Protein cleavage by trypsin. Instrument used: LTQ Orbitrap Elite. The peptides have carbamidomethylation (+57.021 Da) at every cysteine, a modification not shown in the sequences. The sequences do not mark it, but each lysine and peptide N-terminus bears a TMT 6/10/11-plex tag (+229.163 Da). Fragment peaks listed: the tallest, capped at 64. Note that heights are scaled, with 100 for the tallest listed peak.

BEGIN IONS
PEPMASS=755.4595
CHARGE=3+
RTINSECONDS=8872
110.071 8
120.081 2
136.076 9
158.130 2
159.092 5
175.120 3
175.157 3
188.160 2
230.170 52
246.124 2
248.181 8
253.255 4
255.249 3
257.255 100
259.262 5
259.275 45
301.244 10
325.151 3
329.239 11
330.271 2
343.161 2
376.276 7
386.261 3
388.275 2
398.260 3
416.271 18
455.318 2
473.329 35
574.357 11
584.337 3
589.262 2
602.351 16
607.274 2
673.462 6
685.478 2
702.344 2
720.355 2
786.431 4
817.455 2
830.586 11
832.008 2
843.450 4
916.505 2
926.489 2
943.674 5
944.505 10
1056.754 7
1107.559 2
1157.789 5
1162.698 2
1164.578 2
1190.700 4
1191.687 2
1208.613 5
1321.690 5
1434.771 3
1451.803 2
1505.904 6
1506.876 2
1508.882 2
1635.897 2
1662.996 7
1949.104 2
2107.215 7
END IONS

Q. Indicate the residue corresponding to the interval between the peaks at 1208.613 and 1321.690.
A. Spacing 113.077 -> leucine or isoleucine (L/I), residue mass 113.084.

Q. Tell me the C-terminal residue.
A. K = lysine.

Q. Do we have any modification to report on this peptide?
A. No reportable modification.

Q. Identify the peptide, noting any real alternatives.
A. VSWPSGTYTLIKPK (99%)

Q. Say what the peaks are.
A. y1 = 376.276, y2 = 473.329, y3 = 830.586, y4 = 943.674, y5 = 1056.754, y6 = 1157.789, y11 = 1662.996, y11++ = 832.008, b1 = 329.239, b2 = 416.271, b3 = 602.351, b5 = 786.431, b6 = 843.450, b7 = 944.505, b8 = 1107.559, b9 = 1208.613, b10 = 1321.690, b11 = 1434.771, y2-H2O = 455.318, b2-H2O = 398.260, b3-H2O = 584.337, b7-H2O = 926.489, a1 = 301.244, a2 = 388.275, a3 = 574.357, a7 = 916.505, internal PSGT = 343.161, internal PSGTYT = 607.274, internal TLIK = 685.478, Y immonium = 136.076, W immonium = 159.092, tag ion = 230.170

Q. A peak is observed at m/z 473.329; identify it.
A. m/z 473.329 = y2; the last 2 residues (PK), charge 1+.

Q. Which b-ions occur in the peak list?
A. b1, b2, b3, b5, b6, b7, b8, b9, b10 and b11.

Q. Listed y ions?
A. y1, y2, y3, y4, y5, y6 and y11.

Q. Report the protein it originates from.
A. Apextrin C-terminal domain-containing protein (MGAL_10B000708, A0A8B6CCA8), residues 17 to 30.